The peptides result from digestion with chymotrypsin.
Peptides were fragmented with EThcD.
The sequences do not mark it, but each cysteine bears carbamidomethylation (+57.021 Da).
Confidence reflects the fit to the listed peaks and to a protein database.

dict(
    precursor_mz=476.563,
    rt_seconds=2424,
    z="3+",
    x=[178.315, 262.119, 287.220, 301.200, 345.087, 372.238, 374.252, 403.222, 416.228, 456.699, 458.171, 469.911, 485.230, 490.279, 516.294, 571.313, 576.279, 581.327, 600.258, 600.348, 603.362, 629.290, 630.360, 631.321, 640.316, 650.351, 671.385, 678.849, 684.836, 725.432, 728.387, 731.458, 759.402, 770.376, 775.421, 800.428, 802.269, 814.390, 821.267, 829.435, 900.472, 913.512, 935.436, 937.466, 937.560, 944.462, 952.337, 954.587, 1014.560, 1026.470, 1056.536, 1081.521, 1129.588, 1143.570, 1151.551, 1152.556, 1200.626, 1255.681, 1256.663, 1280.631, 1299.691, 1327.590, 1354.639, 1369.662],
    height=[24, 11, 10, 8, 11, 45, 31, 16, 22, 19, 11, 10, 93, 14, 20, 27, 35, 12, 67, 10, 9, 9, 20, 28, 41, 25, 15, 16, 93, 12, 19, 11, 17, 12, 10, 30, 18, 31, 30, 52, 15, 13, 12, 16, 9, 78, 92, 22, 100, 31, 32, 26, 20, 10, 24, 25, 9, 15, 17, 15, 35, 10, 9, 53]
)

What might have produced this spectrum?
AVCHDTLDPRPF
Match confidence: 99%
Competing matches: none in contention

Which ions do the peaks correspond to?
m/z 516.29: y4
m/z 631.32: y5
m/z 629.29: y10++
m/z 403.22: z3
m/z 728.39: z6
m/z 829.44: z7
m/z 944.46: z8
m/z 1081.52: z9
m/z 456.70: b8++
m/z 485.23: c4
m/z 600.26: c5
m/z 814.39: c7
m/z 1026.47: c9
m/z 640.32: c11++

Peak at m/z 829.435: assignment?
Ion z7 is the peak at m/z 829.435: the last 7 residues (TLDPRPF), charge 1+.